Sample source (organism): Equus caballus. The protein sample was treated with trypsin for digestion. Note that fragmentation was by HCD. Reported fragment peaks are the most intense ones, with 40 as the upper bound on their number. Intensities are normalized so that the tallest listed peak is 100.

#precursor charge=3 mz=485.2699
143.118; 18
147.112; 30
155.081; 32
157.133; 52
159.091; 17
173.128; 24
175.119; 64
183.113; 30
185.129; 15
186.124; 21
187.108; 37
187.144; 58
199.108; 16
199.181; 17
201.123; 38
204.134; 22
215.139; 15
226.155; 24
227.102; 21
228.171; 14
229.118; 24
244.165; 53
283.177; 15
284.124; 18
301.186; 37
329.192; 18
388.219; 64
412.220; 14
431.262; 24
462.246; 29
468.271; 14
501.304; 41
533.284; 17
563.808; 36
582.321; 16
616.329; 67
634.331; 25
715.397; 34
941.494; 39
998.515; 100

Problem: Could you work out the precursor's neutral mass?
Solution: Neutral mass = 3 × (m/z − 1.00728) = 1452.788 Da.

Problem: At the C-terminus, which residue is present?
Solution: Residue: lysine (K).

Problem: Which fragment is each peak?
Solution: 147.11: y(1), 155.08: GP internal, 186.12: KG internal, 199.11: PE-CO internal, 201.12: a(2), 226.16: y(2)-H2O, 227.10: PE internal, 228.17: VK internal, 229.12: b(2), 244.17: y(2), 283.18: y(3)-H2O, 284.12: GPE internal, 301.19: y(3), 388.22: y(4), 412.22: KGPE internal, 462.25: y(9)-H2O²⁺, 501.30: y(5), 563.81: y(11)²⁺, 616.33: y(6), 715.40: y(7), 941.49: y(9), 998.52: y(10)

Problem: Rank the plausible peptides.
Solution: LDVKGPEVDISGPK
Posterior probability: 0.99

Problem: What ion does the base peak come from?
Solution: The ion observed at m/z 998.515 is y(10). It represents the last 10 residues (GPEVDISGPK), charge 1+.

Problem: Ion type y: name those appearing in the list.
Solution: y1, y2, y3, y4, y5, y6, y7, y9, y10 and y11.

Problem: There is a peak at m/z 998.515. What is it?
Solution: What appears at m/z 998.515 is y(10), namely the last 10 residues (GPEVDISGPK), charge 1+.

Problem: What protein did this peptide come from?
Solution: AHNAK nucleoprotein (AHNAK, A0A3Q2HJF2), residues 3316 to 3329.